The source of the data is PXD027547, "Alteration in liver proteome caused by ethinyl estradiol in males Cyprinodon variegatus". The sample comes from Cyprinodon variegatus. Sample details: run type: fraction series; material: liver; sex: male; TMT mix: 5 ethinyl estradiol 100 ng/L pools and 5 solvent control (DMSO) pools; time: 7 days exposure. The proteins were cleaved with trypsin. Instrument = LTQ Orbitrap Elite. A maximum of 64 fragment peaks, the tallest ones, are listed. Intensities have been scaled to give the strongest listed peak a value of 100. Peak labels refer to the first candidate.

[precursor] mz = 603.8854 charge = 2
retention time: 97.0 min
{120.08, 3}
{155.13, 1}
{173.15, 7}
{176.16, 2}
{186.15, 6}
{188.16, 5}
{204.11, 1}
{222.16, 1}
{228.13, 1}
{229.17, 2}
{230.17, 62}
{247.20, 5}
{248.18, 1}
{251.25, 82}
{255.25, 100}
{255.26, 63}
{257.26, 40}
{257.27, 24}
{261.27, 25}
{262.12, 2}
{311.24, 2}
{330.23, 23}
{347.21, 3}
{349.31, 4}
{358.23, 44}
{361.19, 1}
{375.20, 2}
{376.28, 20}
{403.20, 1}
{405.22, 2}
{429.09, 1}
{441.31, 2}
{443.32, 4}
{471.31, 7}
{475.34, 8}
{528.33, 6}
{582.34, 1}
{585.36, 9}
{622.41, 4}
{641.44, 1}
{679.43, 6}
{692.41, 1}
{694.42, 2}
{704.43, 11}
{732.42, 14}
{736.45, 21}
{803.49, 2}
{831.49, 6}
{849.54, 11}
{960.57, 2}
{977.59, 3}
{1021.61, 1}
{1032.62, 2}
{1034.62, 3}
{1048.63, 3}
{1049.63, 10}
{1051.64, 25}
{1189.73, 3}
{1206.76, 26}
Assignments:
376.28	y1
475.34	y2
622.41	y3
679.43	y4
736.45	y5
849.54	y6
358.23	b1
471.31	b2
528.33	b3
585.36	b4
732.42	b5
831.49	b6
330.23	a1
443.32	a2
704.43	a5
1206.76	prec
228.13	int(IGG)
262.12	int(GGF)
361.19	int(GGFV)
375.20	int(IGGF)
120.08	F immonium
230.17	whole tag
Rank 1: [+229.1629]-QIGGFVK[+229.1629] (confident, 99%)
Elemental formula: C51[13C]8H97N11[15N]2O13 | Precursor error: +2.0 ppm | Intensity explained: 40% | Bonds covered: 6 of 6 | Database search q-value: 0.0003 | Observed mass: 1205.756 Da